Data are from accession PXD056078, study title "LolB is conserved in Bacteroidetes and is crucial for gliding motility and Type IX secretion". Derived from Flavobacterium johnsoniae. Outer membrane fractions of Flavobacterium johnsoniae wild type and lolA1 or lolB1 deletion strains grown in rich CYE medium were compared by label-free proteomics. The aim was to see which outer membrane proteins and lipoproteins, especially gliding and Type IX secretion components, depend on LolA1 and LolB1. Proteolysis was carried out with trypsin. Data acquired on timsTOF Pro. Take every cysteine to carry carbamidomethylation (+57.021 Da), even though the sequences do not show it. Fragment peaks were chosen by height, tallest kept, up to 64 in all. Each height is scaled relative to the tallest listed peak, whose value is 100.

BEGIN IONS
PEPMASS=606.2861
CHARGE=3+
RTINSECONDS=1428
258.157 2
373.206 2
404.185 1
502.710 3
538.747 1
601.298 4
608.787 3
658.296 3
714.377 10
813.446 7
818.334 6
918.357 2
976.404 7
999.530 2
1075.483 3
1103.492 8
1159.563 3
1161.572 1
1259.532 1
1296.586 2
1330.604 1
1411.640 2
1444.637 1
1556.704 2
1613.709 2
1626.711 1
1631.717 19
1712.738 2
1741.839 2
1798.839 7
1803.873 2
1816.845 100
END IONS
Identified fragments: {"y3": 373.206, "y5": 601.298, "y6": 714.377, "y7": 813.446, "y8": 999.530, "y9": 1159.563, "y11": 1411.640, "y13": 1631.717, "b6": 658.296, "b7": 818.334, "b8^2+": 502.710, "b9": 1103.492, "b10^2+": 608.787, "b11": 1330.604, "b12": 1444.637, "y12-18": 1556.704, "y13-18": 1613.709, "y14-18": 1741.839, "a9": 1075.483, "p": 1816.845}
Sequence: GKGYDHCWVLNNPEK
Estimated probability: 0.99
Mods: only the fixed ones
Molecular formula: C80H117N23O24S
Monoisotopic mass: 1815.8363 Da
Precursor error: +0.1 ppm
Cleavages seen: 9 of 14
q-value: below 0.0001
Measured neutral mass: 1815.836 Da